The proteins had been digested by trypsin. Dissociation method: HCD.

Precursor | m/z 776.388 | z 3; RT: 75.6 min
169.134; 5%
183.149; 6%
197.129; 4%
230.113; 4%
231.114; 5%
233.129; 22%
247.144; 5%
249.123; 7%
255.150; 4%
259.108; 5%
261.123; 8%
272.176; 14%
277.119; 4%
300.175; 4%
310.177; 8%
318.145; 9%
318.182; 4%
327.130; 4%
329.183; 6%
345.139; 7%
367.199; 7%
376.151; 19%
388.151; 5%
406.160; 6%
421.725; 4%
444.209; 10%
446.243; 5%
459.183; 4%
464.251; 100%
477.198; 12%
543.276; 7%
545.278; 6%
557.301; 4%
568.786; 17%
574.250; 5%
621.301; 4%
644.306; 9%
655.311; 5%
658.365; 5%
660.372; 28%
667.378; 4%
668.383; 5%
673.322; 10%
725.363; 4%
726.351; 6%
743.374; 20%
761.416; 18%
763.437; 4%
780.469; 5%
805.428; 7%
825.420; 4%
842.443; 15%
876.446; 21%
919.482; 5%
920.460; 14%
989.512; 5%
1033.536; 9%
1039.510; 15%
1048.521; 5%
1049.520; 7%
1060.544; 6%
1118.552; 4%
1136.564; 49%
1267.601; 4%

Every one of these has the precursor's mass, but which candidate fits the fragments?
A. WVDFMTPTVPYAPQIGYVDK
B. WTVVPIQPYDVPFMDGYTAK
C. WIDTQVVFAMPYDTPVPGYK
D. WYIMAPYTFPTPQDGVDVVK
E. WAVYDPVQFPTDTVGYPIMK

C - WIDTQVVFAMPYDTPVPGYK. Matched ions (b and y): 1 for A, 0 for B, 16 for C, 1 for D and 0 for E.

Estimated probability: 99%
Ion assignments: y2 (310.177); y3 (367.199); y4 (464.251); y6 (660.372); y7 (761.416); y8 (876.446); y9 (1039.510); y10 (1136.564); y10 2+ (568.786); y11 (1267.601); b2 (300.175); b5 (644.306); b6 (743.374); b7 (842.443); b8 (989.512); b9 (1060.544); y4-H2O (446.243); y10-H2O (1118.552); b6-H2O (725.363); b6-NH3 (726.351); b7-NH3 (825.420); a2 (272.176); internal PV-CO (169.134); internal PV (197.129); internal TQ (230.113); internal PY-CO (233.129); internal VF (247.144); internal PY (261.123); internal PGY (318.145); internal VFA (318.182); internal DTQ-H2O (327.130); internal TQV (329.183); internal DTQ (345.139); internal PYD (376.151); internal DTQV (444.209); internal PYDT (477.198); internal PYDTP (574.250); internal PYDTPV (673.322)
Likely co-fragmented peptide: LPTNQLLPSTPIENFLNQQR, charge 3, m/z 775.09; its peaks: y4 (545.278); y5 (658.365); b6 (667.378); y6 (805.428); y7 (919.482); y8 (1048.521)